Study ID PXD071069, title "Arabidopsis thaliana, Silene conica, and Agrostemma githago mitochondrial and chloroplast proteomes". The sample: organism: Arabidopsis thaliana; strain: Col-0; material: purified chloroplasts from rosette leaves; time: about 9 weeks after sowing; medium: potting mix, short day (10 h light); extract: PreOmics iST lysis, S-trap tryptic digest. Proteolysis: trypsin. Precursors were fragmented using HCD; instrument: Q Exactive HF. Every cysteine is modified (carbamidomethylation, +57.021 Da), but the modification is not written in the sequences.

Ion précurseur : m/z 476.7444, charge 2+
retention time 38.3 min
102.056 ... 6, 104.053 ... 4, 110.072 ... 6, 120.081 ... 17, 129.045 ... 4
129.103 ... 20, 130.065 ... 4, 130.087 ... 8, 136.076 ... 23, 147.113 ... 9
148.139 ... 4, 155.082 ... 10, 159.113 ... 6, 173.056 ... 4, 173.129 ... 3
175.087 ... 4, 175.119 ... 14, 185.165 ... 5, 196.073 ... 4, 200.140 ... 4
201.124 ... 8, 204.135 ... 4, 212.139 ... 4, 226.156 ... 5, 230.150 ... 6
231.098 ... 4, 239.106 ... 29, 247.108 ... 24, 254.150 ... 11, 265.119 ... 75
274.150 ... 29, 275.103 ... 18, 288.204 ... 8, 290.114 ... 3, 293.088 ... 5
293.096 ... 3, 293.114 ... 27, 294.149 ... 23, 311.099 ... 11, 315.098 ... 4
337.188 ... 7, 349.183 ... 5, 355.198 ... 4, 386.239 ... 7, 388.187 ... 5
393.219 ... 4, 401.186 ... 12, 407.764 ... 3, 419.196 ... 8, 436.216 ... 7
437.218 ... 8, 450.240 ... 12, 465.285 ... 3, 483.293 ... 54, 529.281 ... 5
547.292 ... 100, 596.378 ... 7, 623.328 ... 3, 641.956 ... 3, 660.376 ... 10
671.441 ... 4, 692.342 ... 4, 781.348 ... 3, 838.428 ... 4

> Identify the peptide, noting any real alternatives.
EYIPGVM[Oxidation]K
Posterior probability: 0.99

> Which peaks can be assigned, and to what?
a1+ (102.056) | imm. M (104.053) | y1-H2O+ (129.103) | y1-NH3+ (130.087) | imm. Y (136.076) | y1+ (147.113) | internal PG (155.082) | y2-CH4SO+ (230.150) | internal PGV (254.150) | a2+ (265.119) | y5++ (274.150) | b2-H2O+ (275.103) | b2+ (293.114) | y2+ (294.149) | y4-CH4SO+ (386.239) | b3-H2O+ (388.187) | y3+ (393.219) | internal PGVM[Oxidation] (401.186) | y4+ (450.240) | y5-CH4SO+ (483.293) | y5+ (547.292) | y6-CH4SO+ (596.378) | y6+ (660.376)